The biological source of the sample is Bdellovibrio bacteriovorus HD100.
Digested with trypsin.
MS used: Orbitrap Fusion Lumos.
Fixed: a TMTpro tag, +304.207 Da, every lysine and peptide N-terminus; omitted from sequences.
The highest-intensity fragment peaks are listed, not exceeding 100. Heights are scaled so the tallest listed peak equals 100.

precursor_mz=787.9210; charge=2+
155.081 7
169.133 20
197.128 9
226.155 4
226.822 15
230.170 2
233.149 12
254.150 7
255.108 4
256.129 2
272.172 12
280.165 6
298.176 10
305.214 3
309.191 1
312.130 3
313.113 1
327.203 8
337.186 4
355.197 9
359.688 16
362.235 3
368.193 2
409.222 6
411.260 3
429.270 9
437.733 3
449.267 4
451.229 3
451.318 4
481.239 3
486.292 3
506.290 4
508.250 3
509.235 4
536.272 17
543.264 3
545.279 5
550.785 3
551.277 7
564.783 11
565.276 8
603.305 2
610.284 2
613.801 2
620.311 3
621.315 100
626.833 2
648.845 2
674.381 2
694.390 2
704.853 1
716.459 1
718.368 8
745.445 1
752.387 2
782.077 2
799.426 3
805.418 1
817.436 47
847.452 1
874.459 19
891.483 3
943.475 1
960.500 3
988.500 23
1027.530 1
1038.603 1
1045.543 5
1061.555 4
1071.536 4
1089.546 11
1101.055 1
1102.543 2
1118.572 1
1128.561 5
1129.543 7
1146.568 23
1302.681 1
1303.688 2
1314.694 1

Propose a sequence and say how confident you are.
1) GSGDPVGNTGPVTI (0.99)

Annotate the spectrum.
internal GP = 155.081; internal PV-CO = 169.133; internal PV = 197.128; y2 = 233.149; internal PVG = 254.150; internal TGP = 256.129; internal PVT-H2O = 280.165; internal PVT = 298.176; whole tag = 305.214; internal TGPV = 355.197; b1 = 362.235; internal PVGN = 368.193; y4-H2O = 411.260; y4 = 429.270; b2 = 449.267; y5 = 486.292; b3 = 506.290; b4-H2O = 603.305; b4 = 621.315; b5 = 718.368; b6-H2O = 799.426; b6 = 817.436; b7 = 874.459; a8 = 960.500; b8 = 988.500; a9 = 1061.555; b9-H2O = 1071.536; b9 = 1089.546; a10 = 1118.572; b10-H2O = 1128.561; b10-NH3 = 1129.543; b10 = 1146.568